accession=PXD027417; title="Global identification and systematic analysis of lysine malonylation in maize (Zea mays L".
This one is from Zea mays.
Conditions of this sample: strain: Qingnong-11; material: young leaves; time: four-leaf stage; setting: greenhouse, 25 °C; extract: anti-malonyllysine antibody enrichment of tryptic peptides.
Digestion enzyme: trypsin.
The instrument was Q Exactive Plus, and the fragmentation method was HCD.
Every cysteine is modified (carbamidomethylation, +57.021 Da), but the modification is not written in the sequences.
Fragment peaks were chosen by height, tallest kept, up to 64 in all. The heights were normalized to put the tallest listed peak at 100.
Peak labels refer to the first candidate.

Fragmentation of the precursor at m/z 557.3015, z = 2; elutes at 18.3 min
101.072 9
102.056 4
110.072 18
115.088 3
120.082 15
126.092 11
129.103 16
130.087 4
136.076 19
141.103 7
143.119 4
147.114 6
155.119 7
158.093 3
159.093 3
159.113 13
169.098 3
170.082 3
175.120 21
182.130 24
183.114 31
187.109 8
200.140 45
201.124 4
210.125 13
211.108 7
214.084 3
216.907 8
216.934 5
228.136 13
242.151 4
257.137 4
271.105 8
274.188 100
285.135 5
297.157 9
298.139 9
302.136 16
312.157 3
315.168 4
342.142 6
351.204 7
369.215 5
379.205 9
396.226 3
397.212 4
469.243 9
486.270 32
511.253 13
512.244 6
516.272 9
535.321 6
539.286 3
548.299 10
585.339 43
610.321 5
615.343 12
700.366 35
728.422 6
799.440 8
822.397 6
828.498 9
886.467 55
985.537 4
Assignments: y1 +R 175.120, y2 +V 274.188, y4 +PD 486.270, y5 +V 585.339, y6 +D 700.366, y7 +V 799.440, y8 +S 886.467, y9 +V 985.537, b2 +QV 228.136, b3 +S 315.168, y1-NH3 158.093, y4-NH3 469.243, b2-H2O 210.125, b2-NH3 211.108, b3-H2O 297.157, b3-NH3 298.139, b4-H2O 396.226, b4-NH3 397.212, b5-H2O 511.253, b6-H2O 610.321, b8-H2O 822.397, a1 101.072, a2 200.140, parent-H2O++ 548.299, internal-VS-CO 159.113, internal-VS-H2O 169.098, internal-VS 187.109, internal-SVD 302.136, internal-DVP 312.157
Peptide candidates:
1. QVSVDVPDVR (prob. 99%)
Chemical formula: C47H80N14O17; Mass error: +5.3 ppm; Intensity explained: 63%; Cleavages seen: 8 of 9; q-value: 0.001; Neutral mass: 1112.588 Da; Order not fixed by the main ion series: P7-D8